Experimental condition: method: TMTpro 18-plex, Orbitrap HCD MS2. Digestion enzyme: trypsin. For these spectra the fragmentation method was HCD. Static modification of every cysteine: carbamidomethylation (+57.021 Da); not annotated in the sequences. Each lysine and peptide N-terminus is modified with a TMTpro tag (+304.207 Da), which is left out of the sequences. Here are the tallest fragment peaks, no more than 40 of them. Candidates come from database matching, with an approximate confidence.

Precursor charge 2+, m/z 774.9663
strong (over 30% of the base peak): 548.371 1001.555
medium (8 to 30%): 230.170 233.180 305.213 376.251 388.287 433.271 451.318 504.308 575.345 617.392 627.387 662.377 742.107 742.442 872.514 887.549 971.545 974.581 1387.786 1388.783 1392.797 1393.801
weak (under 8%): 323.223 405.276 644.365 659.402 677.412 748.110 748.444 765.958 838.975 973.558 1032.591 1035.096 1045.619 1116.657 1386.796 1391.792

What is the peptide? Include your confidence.
QAASPLEPK (near certain)

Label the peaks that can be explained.
548.371,y2
1001.555,b7
662.377,b4
887.549,y5
433.271,b1
575.345,b3
305.213,intact tag
504.308,b2
451.318,y1
974.581,y6
872.514,b6
677.412,y3
659.402,y3-H2O
973.558,a7
405.276,a1
1116.657,y8
765.958,precursor-H2O++
1045.619,y7
644.365,b4-H2O